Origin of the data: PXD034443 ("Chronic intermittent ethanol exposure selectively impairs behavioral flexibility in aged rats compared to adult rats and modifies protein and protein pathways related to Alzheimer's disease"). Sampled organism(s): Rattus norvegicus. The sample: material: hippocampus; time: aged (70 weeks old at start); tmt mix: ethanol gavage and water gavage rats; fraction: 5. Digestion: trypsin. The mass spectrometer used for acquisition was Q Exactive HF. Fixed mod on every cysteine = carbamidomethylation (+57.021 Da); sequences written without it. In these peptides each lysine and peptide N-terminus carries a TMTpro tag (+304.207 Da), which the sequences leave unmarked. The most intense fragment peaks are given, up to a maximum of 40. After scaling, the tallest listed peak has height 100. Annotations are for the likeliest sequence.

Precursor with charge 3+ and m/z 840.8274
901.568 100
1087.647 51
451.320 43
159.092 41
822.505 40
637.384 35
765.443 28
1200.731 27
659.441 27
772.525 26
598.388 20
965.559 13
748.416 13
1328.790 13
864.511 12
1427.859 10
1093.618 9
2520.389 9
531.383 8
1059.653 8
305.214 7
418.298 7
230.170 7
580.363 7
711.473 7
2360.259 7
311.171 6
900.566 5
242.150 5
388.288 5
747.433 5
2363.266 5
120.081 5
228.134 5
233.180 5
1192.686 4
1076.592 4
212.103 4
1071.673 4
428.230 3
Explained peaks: 159.092: immonium W | 228.134: int QV | 242.150: int LQ | 305.214: tag ion | 418.298: b1 | 428.230: int WLQ | 451.320: y1 | 531.383: b2 | 580.363: y2 | 637.384: y3 | 659.441: b3 | 747.433: y4-H2O | 748.416: y4-NH3 | 765.443: y4 | 772.525: b4 | 864.511: y5 | 901.568: b5 | 965.559: y6 | 1059.653: a6 | 1076.592: y7-NH3 | 1087.647: b6 | 1093.618: y7 | 1192.686: y8 | 1200.731: b7 | 1328.790: b8 | 1427.859: b9
Likeliest peptide: LLQLEWLQVQTVQGEK
How sure: very strong, 99%
Modifications: only the fixed ones; Theoretical neutral mass: 2519.4609 Da; Precursor mass error: -0.2 ppm; Intensity explained: 80%; Protein: Family with sequence similarity 217, member B (Fam217b, D3ZSF0); Protein positions: 251-266; Stretches of unproven order: none